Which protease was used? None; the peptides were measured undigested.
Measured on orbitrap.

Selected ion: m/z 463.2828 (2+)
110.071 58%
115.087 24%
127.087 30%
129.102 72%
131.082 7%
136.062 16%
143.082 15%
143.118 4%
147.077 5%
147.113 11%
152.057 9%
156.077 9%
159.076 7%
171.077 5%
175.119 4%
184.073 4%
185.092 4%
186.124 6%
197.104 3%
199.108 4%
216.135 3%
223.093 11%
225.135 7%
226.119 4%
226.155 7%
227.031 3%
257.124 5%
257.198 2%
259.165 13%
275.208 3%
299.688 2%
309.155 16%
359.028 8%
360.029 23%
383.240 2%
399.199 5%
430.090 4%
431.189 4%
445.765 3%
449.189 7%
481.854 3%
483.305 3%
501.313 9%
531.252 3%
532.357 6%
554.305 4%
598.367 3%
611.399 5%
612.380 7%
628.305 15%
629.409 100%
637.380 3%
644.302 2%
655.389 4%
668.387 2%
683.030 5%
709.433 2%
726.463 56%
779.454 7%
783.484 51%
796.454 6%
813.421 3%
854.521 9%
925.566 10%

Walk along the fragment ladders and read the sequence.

The neutral mass calculated from the precursor m/z 463.2828 and charge 2+ is 924.551 Da.

y ladder as read from the C-terminus, with water plus a proton (19.018) as the base:
y1 147.113: +128.095 = K
y2 275.208: +128.095 = K
y4 532.357: +257.149 = a mass that would fit E + K, or R + T
y5 629.409: +97.052 = P
y6 726.463: +97.054 = P
y7 783.484: +57.021 = G
y8 854.521: +71.037 = A
Delta (MH+ - last y): 71.04 = A

We read the b series from the N-terminus, starting from a proton (1.007):
b2 143.082: +142.075 = tentatively A + A
b? 779.454: +636.372 = a stretch that the mass alone does not identify
The gap from the last b ion to the whole peptide (MH+, less water) is 128.09, which corresponds to K

Together the steps give AAGPP{257.149}KK, with each open stretch written as its mass.

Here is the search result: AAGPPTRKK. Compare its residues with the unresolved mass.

257.149 = TR (calculated 257.149)
The whole peptide comes to 924.550 Da, against 924.551 measured.

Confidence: 99%
Ions assigned: y1 +K 147.113, y2 +K 275.208, y4 +TR 532.357, y5 +P 629.409, y6 +P 726.463, y7 +G 783.484, y8 +A 854.521, b2 +AA 143.082, b8 779.454, y1-H2O 129.102, y2-H2O 257.198, y5-H2O 611.399, y5-NH3 612.380, y6-NH3 709.433, y7-H2O++ 383.240, a2 115.087, int. PT 199.108, int. AGP 226.119, int. PTRK 483.305